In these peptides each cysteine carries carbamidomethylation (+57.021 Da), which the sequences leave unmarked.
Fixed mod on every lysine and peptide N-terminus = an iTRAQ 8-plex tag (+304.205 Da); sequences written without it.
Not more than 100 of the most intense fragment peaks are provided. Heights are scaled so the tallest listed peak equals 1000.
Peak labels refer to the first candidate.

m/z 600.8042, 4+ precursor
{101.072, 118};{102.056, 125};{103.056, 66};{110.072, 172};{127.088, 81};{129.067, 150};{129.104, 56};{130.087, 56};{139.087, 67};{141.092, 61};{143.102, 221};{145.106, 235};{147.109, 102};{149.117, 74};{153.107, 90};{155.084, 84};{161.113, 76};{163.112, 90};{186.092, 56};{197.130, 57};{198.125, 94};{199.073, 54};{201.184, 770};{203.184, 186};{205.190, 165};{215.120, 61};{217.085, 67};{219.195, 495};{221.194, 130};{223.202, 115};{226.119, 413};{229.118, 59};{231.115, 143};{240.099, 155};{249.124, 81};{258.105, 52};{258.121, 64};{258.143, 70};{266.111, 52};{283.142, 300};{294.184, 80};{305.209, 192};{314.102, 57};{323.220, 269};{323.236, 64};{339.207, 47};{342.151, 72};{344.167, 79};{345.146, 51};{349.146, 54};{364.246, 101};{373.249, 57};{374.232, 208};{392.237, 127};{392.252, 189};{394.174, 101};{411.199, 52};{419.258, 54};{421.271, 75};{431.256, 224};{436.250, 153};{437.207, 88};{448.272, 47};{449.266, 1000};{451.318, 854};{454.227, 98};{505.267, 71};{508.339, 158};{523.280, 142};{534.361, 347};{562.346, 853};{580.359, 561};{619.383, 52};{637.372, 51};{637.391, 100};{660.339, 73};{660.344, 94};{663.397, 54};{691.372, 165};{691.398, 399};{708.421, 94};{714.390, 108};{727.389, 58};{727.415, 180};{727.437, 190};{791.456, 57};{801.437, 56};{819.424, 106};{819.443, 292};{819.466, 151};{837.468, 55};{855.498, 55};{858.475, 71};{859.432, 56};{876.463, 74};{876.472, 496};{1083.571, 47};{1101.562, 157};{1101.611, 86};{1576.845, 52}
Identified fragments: 101.07 [immonium Q], 102.06 [immonium E], 283.14 [int QGP], 364.25 [a1+], 392.25 [b1+], 411.20 [int QGPQ], 421.27 [a2+], 431.26 [b2-H2O+], 449.27 [b2+], 451.32 [y1+], 454.23 [int PQID], 534.36 [a3+], 562.35 [b3+], 580.36 [y2+], 663.40 [a4+], 691.40 [b4+], 727.44 [y3+], 791.46 [a5+], 801.44 [b5-H2O+], 819.44 [b5+], 837.47 [y4-H2O+], 855.50 [y4+], 858.48 [b6-H2O+], 859.43 [b6-NH3+], 876.47 [b6+], 1083.57 [b8-H2O+]
Leading candidate: SGIEQGPQIDSEQFEK - near certain
Monoisotopic mass: 2399.2430 Da; Precursor mass error: -23.0 ppm; Explained intensity: 43%; Bonds covered: 10 of 15; Precursor neutral mass: 2399.188 Da

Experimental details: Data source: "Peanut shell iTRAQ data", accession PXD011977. The sample was taken from Arachis hypogaea. The proteins underwent trypsin digestion. The instrument in this experiment was TripleTOF 5600.